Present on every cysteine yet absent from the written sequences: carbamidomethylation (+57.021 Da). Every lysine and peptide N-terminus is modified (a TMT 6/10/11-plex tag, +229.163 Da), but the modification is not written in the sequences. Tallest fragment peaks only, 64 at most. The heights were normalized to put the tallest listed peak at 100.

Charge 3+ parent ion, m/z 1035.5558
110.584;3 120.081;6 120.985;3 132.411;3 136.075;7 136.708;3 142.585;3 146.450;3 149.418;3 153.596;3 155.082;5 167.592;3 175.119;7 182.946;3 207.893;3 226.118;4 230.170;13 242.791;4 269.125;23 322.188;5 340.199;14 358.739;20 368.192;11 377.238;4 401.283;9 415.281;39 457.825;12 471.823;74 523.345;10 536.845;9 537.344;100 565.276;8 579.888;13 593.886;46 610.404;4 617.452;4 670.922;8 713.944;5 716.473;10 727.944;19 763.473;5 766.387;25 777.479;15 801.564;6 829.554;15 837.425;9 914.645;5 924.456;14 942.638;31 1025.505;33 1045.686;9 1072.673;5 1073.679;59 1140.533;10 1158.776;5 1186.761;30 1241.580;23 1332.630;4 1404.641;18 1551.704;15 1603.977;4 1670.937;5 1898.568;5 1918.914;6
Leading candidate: KEILMIPGNVFYTDTSAPSPYFR
ID confidence: 0.99
PTMs: only the fixed ones
Molecular formula: C139[13C]8H224N30[15N]2O39S
Explained intensity: 82%
Cleavages seen: 17 of 22
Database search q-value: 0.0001
Source protein: Aminotransferase class I/classII large domain-containing protein (AADAT, A0ABI7WUK7)
Position in protein: 377-399
Neutral mass: 3103.646 Da
Order taken from the database: K1-E2, P7-G8, P18-Y21
Peaks accounted for: F immonium = 120.08 | Y immonium = 136.08 | internal PG = 155.08 | y1 = 175.12 | whole tag = 230.17 | internal PGN = 269.13 | y2 = 322.19 | b2++ = 358.74 | internal PGNV = 368.19 | b3++ = 415.28 | b4++ = 471.82 | b5++ = 537.34 | y4-NH3 = 565.28 | b6++ = 593.89 | b8++ = 670.92 | b2 = 716.47 | b9++ = 727.94 | y6 = 766.39 | b10++ = 777.48 | a3 = 801.56 | b3 = 829.55 | y7 = 837.43 | a4 = 914.65 | y8 = 924.46 | b4 = 942.64 | y9 = 1025.51 | a5 = 1045.69 | b5 = 1073.68 | y10 = 1140.53 | a6 = 1158.78 | b6 = 1186.76 | y11 = 1241.58 | y12 = 1404.64 | y13 = 1551.70

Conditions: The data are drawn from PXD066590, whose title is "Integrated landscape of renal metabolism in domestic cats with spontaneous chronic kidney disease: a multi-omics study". Sample species: Felis catus. The sample: material: kidney medulla. Digestion was done with trypsin. Mass spectrometer used: Orbitrap Fusion Lumos.